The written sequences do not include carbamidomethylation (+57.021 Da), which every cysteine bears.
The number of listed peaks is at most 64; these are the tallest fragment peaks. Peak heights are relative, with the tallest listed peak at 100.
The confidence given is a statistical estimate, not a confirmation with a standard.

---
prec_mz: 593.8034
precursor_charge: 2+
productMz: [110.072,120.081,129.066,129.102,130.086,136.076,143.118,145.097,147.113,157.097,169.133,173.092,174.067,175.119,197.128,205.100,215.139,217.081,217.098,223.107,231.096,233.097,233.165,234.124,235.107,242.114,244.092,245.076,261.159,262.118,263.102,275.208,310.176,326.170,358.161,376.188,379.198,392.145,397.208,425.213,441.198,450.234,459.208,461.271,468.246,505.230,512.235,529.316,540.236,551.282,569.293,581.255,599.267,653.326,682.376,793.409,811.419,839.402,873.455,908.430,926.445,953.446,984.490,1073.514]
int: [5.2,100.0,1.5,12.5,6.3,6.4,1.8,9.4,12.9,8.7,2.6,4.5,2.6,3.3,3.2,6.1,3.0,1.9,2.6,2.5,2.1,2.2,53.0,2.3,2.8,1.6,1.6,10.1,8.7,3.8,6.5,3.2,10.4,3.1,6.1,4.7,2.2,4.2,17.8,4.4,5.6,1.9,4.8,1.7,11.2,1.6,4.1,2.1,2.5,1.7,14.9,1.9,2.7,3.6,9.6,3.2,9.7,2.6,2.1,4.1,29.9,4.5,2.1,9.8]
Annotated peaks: y1 = 147.11; y2 = 310.18; y3 = 397.21; y4 = 468.25; y5 = 569.29; y6 = 682.38; y7 = 811.42; y8 = 926.45; y9 = 1073.51; b2 = 261.16; b3 = 376.19; b4 = 505.23; y1-18 = 129.10; y1-17 = 130.09; y3-18 = 379.20; y4-18 = 450.23; y5-18 = 551.28; y7-18 = 793.41; y8-18 = 908.43; a2 = 233.17; int TA-28 = 145.10; int TA = 173.09; int LT-18 = 197.13; int LT = 215.14; int DE-28 = 217.08; int FD-28 = 235.11; int DE = 245.08; int FD = 263.10; int DEL = 358.16; int FDE = 392.15; int DELT = 459.21; F immonium = 120.08; Y immonium = 136.08
Hits:
1. LFDELTASYK: 0.99
Elemental formula: C55H83N11O18
Calculated monoisotopic mass: 1185.5918 Da
Error: +0.4 ppm
Explained intensity: 80%
Backbone bonds with an ion: 9 of 9
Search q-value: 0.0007

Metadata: The study covers Spodoptera frugiperda and Trichoplusia ni. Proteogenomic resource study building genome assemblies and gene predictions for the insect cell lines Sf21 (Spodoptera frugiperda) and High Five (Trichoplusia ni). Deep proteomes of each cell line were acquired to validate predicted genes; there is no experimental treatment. Conditions of this sample: strain: Sf21; material: cells; extract: tryptic peptides, high pH reversed-phase prefractionated; method: MaxQuant Andromeda peak list, HCD FTMS. The proteins had been digested by trypsin. Fragment peaks have been charge-reduced to 1+ wherever their charge could be determined.